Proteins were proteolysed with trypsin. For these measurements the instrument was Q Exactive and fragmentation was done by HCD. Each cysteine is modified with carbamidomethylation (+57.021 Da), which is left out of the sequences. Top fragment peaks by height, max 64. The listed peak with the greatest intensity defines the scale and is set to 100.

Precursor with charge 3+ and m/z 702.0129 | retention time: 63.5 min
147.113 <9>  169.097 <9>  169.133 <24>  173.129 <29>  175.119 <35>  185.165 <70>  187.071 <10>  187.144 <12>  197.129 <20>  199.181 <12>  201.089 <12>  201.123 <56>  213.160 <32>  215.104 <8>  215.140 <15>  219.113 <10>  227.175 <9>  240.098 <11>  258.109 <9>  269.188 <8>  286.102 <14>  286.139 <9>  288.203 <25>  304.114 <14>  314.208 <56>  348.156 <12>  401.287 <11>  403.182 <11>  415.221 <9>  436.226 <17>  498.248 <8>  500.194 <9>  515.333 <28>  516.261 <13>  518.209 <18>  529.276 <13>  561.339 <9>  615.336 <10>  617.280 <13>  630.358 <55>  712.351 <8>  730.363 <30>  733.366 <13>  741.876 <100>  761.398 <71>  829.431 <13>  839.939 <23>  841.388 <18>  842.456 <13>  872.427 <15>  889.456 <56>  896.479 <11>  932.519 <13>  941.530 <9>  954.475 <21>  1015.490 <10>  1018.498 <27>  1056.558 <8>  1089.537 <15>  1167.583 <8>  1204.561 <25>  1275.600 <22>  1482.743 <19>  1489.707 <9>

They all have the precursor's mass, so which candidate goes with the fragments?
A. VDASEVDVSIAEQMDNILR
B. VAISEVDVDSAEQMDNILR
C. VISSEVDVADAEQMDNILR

C. b and y ion matches: 12 for A, 10 for B and 18 for C.

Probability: 99%
Ion assignments: 761.398 (y6), 185.165 (a2), 889.456 (y7), 201.123 (internal-IS), 630.358 (y5), 175.119 (y1), 213.160 (b2), 730.363 (b7), 173.129 (internal-IS-CO), 515.333 (y4), 1018.498 (y8), 288.203 (y2), 1204.561 (y10), 1275.600 (y11), 436.226 (y7-H2O(2+)), 872.427 (y7-NH3), 1089.537 (y9), 286.102 (internal-SSE-H2O), 304.114 (internal-SSE), 516.261 (b5), 829.431 (b8), 199.181 (internal-IL-CO), 201.089 (internal-AE), 240.098 (internal-EQ-H2O), 401.287 (y3), 403.182 (internal-SSEV), 1015.490 (b10), 187.071 (internal-AD), 615.336 (b6), 258.109 (internal-EQ), 286.139 (internal-DVA), 1489.707 (y13), 227.175 (internal-IL), 215.104 (internal-VD), 712.351 (b7-H2O)